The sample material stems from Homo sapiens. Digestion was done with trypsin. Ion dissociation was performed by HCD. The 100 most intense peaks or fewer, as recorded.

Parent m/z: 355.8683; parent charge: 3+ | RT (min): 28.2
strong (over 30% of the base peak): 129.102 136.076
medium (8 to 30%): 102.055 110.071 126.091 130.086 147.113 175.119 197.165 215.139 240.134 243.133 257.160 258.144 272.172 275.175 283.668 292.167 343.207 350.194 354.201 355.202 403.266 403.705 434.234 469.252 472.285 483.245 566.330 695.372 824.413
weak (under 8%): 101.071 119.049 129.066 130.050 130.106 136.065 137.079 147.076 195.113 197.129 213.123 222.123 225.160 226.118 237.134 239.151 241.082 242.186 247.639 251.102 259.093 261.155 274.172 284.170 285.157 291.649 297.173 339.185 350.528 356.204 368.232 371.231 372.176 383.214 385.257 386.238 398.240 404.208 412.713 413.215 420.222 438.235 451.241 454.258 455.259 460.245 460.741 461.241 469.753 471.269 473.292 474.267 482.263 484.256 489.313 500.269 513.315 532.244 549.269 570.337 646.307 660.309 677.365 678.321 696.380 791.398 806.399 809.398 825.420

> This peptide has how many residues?
Peptide length = 8 residues.

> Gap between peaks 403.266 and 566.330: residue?
The separation is 163.064, consistent with tyrosine (Y) at residue mass 163.063.

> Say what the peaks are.
147.113 → y(1)
403.266 → y(3)
566.330 → y(4)
283.668 → y(4)++
695.372 → y(5)
824.413 → y(6)
412.713 → y(6)++
469.252 → y(7)++
242.186 → b(2)
371.231 → b(3)
500.269 → b(4)
460.245 → b(7)++
129.102 → y(1)-H2O
130.086 → y(1)-NH3
257.160 → y(2)-H2O
258.144 → y(2)-NH3
385.257 → y(3)-H2O
386.238 → y(3)-NH3
677.365 → y(5)-H2O
339.185 → y(5)-H2O++
806.399 → y(6)-H2O
403.705 → y(6)-H2O++
460.741 → y(7)-NH3++
225.160 → b(2)-NH3
354.201 → b(3)-NH3
482.263 → b(4)-H2O
483.245 → b(4)-NH3
646.307 → b(5)-NH3
451.241 → b(7)-H2O++
350.194 → parent-NH3+++
215.139 → internal LE-CO
241.082 → internal EE-H2O
243.133 → internal LE
259.093 → internal EE
292.167 → internal YK
372.176 → internal LEE
420.222 → internal YKQ
549.269 → internal EYKQ
101.071 → Imm-Q
102.055 → Imm-E
136.076 → Imm-Y
130.106 → y(1)-H2O M+1
137.079 → Imm-Y M+1
284.170 → y(4)++ M+1
350.528 → parent-NH3+++ M+1
404.208 → y(6)-H2O++ M+1
461.241 → y(7)-NH3++ M+1
469.753 → y(7)++ M+1
696.380 → y(5) M+1
825.420 → y(6) M+1

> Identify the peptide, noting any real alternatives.
KLEEYKQK (confidence 99%)

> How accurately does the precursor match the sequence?
m/z calculated: 355.8695. Resulting error: -3.3 ppm.

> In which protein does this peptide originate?
Regulation of nuclear pre-mRNA domain-containing protein 1B (RPRD1B, Q9NQG5), residues 275 to 282.

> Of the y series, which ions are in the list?
y1, y3, y4, y5, y6 and y7.